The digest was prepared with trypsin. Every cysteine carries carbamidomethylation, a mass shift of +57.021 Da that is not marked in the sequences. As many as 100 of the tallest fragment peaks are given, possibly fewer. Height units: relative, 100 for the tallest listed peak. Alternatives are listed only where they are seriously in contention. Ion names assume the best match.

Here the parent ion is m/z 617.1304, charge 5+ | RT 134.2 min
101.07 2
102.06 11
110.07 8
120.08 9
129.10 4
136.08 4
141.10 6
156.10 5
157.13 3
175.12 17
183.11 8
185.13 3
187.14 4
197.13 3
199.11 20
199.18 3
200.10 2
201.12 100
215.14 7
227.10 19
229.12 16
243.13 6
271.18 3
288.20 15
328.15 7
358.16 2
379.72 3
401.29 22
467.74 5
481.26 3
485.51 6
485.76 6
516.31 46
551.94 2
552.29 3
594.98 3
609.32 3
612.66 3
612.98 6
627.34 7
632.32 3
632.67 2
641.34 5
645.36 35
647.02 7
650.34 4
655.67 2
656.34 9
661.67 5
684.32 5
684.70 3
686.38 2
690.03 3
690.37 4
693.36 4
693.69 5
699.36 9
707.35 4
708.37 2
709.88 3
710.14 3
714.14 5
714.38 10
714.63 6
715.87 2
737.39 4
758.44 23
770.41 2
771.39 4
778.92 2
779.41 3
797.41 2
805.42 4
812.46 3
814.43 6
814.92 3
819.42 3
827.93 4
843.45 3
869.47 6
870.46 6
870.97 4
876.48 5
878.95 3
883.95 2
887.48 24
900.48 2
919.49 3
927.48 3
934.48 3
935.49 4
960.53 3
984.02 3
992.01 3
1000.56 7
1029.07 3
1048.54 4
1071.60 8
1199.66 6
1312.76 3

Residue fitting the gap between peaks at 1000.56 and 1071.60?
The spacing comes out at 71.04. That corresponds to alanine (A), residue mass 71.04.

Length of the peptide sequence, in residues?
It contains 26 residues.

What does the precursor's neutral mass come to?
3080.616 Da = 5 × (m/z − 1.00728).

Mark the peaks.
- 175.12: y1+
- 288.20: y2+
- 401.29: y3+
- 516.31: y4+
- 645.36: y5+
- 758.44: y6+
- 379.72: y6++
- 887.48: y7+
- 1000.56: y8+
- 1071.60: y9+
- 1199.66: y10+
- 960.53: y16++
- 1029.07: y17++
- 686.38: y17+++
- 876.48: y22+++
- 919.49: y23+++
- 229.12: b2+
- 271.18: y2-NH3+
- 627.34: y5-H2O+
- 869.47: y7-H2O+
- 870.46: y7-NH3+
- 201.12: a2+
- 157.13: AI-CO internal
- 185.13: AI internal
- 187.14: TL-CO internal
- 197.13: TL-H2O internal
- 199.11: PE-CO internal
- 200.10: QA internal
- 215.14: TL internal
- 227.10: PE internal
- 243.13: EL internal
- 328.15: PET internal
- 358.16: LED internal
- 684.32: PETLNE internal
- 101.07: immonium Q
- 102.06: immonium E
- 110.07: immonium H

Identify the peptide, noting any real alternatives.
DLPETLNELHLDHNKIQAIELEDLLR
Confidence: 0.99

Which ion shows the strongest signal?
m/z 201.12 represents a2+, namely the first 2 residues (DL), charge 1+, minus CO.